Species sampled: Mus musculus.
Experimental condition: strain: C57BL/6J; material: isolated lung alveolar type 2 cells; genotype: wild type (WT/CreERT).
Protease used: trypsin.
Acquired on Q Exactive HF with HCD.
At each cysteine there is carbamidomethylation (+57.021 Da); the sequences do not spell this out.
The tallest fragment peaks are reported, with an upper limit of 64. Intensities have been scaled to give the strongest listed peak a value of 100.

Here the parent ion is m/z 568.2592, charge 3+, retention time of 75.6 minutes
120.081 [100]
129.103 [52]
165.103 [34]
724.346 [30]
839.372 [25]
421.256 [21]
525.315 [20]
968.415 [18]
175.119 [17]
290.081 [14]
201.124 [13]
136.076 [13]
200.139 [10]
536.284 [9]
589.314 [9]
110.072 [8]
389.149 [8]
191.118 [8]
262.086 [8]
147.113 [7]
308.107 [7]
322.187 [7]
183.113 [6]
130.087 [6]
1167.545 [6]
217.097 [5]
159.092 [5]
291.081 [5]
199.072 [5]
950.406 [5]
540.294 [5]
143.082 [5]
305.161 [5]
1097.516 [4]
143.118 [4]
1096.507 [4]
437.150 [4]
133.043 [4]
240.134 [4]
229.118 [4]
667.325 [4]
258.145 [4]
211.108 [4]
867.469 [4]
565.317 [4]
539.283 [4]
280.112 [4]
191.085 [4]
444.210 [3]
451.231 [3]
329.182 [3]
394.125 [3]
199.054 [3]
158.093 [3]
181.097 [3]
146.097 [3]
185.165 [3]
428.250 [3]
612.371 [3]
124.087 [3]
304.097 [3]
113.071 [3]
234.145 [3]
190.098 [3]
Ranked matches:
1) FCEVAKEN[+0.9840]GMDVFR	very strong, 99%
Chemical formula: C73H111N19O24S2
Monoisotopic mass: 1701.7491 Da
Explained intensity: 59%
Cleavages seen: 12 of 13
Order not shown by the fragments: F1-C2
Fragment annotation: 120.081 = immonium F | 724.346 = y6 | 839.372 = y7 | 421.256 = y3 | 968.415 = y8 | 175.119 = y1 | 290.081 = int. CE | 201.124 = int. EV-CO | 200.139 = int. AK | 536.284 = y4 | 389.149 = int. CEV | 262.086 = int. CE-CO | 308.107 = b2 | 322.187 = y2 | 1167.545 = y10 | 950.406 = y8-H2O | 305.161 = y2-NH3 | 1097.516 = y9 isotope | 1096.507 = y9 | 437.150 = b3 | 133.043 = immonium C(cam) | 240.134 = int. KE-H2O | 229.118 = int. EV | 667.325 = y5 | 258.145 = int. KE | 211.108 = int. EV-H2O | 280.112 = a2 | 444.210 = int. AKEN[+0.9840] | 329.182 = int. AKE | 158.093 = y1-NH3 | 428.250 = int. EVAK | 304.097 = int. N[+0.9840]GM